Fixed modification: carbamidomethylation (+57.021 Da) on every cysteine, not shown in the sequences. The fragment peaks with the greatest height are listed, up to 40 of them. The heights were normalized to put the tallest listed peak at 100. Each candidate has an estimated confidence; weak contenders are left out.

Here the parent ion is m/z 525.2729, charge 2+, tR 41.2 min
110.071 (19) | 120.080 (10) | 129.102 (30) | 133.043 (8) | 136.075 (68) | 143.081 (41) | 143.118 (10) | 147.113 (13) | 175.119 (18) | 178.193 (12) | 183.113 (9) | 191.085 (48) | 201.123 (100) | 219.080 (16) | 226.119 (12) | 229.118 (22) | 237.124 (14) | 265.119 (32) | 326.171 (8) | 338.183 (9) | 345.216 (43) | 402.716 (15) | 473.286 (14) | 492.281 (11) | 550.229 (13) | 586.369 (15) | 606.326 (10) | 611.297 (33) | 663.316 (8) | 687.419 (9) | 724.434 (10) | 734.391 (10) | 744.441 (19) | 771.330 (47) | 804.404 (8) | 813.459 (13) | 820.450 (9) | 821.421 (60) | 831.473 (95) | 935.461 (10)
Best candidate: SMSGTIQLGR [0.99]
Explained intensity: 26%
Bonds covered: 6 of 9
Protein's organism: Homo sapiens
Neutral mass: 1048.531 Da
Marked peaks: 175.119 y1, 473.286 y4, 586.369 y5, 687.419 y6, 744.441 y7, 831.473 y8, 219.080 b2, 813.459 y8-H2O, 191.085 a2
Probable co-eluting peptide: DLSQNFPTK, 2+, precursor 525.27. Ions: 147.113 y1, 229.118 b2, 345.216 y3, 492.281 y4, 606.326 y5, 734.391 y6, 821.421 y7

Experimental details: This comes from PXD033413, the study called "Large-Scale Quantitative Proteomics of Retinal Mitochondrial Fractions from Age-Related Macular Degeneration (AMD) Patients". The sample derives from Homo sapiens. Digest: trypsin. Acquired on Orbitrap Fusion Lumos.